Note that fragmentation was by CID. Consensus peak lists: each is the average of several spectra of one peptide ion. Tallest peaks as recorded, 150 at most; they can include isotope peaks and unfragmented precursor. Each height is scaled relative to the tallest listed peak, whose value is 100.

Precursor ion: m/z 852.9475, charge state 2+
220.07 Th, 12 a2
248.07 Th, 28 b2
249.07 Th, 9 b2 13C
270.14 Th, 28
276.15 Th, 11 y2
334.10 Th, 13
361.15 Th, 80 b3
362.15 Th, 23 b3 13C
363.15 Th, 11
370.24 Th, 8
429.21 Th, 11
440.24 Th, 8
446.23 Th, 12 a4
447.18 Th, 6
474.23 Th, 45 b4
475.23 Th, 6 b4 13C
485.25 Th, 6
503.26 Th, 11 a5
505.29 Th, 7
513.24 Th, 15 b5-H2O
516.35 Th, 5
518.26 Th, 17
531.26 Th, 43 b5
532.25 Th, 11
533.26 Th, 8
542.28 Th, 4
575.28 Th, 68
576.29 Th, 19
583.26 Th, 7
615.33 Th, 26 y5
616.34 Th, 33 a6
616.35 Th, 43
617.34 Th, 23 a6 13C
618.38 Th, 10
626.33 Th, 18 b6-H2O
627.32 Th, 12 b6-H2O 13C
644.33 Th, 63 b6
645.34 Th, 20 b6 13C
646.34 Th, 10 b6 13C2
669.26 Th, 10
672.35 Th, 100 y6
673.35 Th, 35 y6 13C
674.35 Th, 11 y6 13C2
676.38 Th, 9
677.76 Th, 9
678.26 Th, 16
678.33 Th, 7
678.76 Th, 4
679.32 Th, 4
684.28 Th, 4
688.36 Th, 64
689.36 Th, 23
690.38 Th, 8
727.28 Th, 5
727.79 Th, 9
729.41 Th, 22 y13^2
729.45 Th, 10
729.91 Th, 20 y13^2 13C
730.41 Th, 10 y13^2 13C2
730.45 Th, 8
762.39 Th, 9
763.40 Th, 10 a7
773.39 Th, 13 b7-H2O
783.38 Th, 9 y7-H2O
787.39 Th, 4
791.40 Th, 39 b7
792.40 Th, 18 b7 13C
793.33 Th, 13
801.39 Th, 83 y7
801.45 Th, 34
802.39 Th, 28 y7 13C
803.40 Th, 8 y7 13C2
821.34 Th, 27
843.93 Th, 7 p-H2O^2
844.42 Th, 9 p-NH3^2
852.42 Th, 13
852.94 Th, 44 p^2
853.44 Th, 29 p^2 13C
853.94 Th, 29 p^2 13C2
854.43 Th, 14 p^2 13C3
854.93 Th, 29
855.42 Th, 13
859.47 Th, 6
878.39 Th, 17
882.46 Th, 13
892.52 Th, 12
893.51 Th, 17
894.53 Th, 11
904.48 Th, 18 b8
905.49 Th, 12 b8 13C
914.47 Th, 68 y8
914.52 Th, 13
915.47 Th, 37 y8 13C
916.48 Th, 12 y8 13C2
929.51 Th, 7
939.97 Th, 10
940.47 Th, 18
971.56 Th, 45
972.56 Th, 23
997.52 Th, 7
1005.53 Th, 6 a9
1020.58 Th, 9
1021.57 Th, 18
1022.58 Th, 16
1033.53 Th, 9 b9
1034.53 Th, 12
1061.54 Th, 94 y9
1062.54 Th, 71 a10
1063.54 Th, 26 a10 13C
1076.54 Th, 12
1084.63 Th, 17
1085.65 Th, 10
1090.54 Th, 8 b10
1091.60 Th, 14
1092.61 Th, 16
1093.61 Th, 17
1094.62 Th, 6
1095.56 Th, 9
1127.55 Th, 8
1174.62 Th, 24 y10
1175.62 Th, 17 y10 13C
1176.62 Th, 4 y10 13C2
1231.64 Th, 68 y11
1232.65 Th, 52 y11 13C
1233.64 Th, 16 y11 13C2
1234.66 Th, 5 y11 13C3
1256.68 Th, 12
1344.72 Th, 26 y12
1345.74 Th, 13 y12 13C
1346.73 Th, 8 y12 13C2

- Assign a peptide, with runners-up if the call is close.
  {"SC[Carbamidomethyl]LLGLFLEGPEIEK": "99%"}

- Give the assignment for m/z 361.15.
  For m/z 361.15, the assignment is b3: the first 3 residues (SCL), charge 1+.

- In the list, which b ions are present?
  b2, b3, b4, b5, b6, b7, b8, b9 and b10.

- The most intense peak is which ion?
  m/z 672.35: y6, the last 6 residues (GPEIEK), charge 1+.

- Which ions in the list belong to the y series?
  y2, y5, y6, y7, y8, y9, y10, y11, y12 and y13.